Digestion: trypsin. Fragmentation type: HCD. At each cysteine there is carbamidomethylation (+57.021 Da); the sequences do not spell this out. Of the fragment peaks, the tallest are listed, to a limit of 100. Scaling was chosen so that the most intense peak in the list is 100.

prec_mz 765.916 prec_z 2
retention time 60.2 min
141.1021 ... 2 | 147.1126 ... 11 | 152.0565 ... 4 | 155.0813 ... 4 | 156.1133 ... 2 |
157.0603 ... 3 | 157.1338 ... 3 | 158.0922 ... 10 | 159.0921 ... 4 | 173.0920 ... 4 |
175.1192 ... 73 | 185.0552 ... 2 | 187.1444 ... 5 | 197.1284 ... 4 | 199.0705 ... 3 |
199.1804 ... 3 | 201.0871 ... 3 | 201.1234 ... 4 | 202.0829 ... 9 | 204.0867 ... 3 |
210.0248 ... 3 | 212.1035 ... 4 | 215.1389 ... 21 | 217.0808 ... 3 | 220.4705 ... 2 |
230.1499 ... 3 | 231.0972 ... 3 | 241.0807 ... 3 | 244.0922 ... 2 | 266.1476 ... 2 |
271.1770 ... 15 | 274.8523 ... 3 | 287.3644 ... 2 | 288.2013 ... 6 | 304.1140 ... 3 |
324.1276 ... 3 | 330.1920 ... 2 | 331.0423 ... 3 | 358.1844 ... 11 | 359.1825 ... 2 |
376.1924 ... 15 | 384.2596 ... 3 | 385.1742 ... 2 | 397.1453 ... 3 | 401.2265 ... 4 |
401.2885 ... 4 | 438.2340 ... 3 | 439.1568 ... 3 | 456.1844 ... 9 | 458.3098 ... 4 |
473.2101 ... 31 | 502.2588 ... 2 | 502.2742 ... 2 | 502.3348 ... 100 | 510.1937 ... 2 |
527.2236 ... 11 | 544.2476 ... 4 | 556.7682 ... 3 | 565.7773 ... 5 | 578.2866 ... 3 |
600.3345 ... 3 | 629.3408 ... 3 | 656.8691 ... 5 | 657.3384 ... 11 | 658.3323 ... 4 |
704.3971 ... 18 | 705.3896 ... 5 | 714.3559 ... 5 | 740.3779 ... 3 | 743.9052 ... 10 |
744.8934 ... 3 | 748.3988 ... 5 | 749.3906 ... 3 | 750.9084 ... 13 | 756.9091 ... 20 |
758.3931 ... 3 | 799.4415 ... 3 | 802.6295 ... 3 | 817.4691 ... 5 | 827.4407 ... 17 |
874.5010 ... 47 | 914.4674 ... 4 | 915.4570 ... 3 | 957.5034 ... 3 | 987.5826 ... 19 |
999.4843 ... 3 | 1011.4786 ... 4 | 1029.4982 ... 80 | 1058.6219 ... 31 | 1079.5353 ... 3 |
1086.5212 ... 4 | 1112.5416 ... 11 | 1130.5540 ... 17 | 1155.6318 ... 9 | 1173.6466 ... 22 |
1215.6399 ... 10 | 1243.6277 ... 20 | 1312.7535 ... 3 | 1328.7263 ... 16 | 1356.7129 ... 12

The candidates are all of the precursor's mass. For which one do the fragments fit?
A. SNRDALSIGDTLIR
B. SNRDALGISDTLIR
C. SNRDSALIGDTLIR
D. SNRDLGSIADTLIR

Result: B, SNRDALGISDTLIR.

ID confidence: 99%
Fragment annotation: 175.1192 is y1, 288.2013 is y2, 401.2885 is y3, 502.3348 is y4, 704.3971 is y6, 817.4691 is y7, 874.5010 is y8, 987.5826 is y9, 1058.6219 is y10, 1173.6466 is y11, 202.0829 is b2, 358.1844 is b3, 473.2101 is b4, 544.2476 is b5, 657.3384 is b6, 714.3559 is b7, 827.4407 is b8, 914.4674 is b9, 1029.4982 is b10, 1130.5540 is b11, 565.7773 is b11 2+, 1243.6277 is b12, 1356.7129 is b13, 158.0922 is y1-NH3, 271.1770 is y2-NH3, 384.2596 is y3-NH3, 600.3345 is y5-NH3, 1155.6318 is y11-H2O, 656.8691 is y12-NH3 2+, 185.0552 is b2-NH3, 456.1844 is b4-NH3, 527.2236 is b5-NH3, 1011.4786 is b10-H2O, 1112.5416 is b11-H2O, 556.7682 is b11-H2O 2+, 330.1920 is a3, 629.3408 is a6, 799.4415 is a8, 1215.6399 is a12, 1328.7263 is a13, 756.9091 is parent-H2O 2+, 187.1444 is int(TL-CO), 197.1284 is int(TL-H2O), 199.0705 is int(DT-H2O), 201.1234 is int(IS), 215.1389 is int(TL), 217.0808 is int(DT), 304.1140 is int(SDT)